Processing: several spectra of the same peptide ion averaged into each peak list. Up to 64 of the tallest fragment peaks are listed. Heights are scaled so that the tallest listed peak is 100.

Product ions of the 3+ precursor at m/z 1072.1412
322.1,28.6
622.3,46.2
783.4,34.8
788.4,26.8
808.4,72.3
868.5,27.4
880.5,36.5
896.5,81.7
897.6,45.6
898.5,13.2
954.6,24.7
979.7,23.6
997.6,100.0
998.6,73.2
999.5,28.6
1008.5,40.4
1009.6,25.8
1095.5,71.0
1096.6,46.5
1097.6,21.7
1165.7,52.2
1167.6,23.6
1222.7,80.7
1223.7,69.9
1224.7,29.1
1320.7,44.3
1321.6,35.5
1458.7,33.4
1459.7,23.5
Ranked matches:
1. TDVDRPVITPAGPS[Phospho]GPSS[Phospho]PQSEAGESNVFR	45%
2. TDVDRPVITPAGPSGPS[Phospho]S[Phospho]PQSEAGESNVFR	30%
3. TDVDRPVITPAGPS[Phospho]GPS[Phospho]SPQSEAGESNVFR	10%
Ions assigned, assuming the first: y2 (322.1), y5 (622.3), b7 (783.4), y7 (808.4), a8 (868.5), b8 (896.5), b8 iso1 (897.6), b9-18 (979.7), b9 (997.6), b9 iso1 (998.6), y9 (1008.5), y9 iso1 (1009.6), y10 (1095.5), y10 iso1 (1096.6), b11 (1165.7), y23-98^2+ (1167.6), b12 (1222.7), y12 (1320.7), y12 iso1 (1321.6), a14 (1458.7)

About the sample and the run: Sample species: Zea mays. MS2 fragmentation method: HCD. Fragment m/z values are accurate only to about 0.5.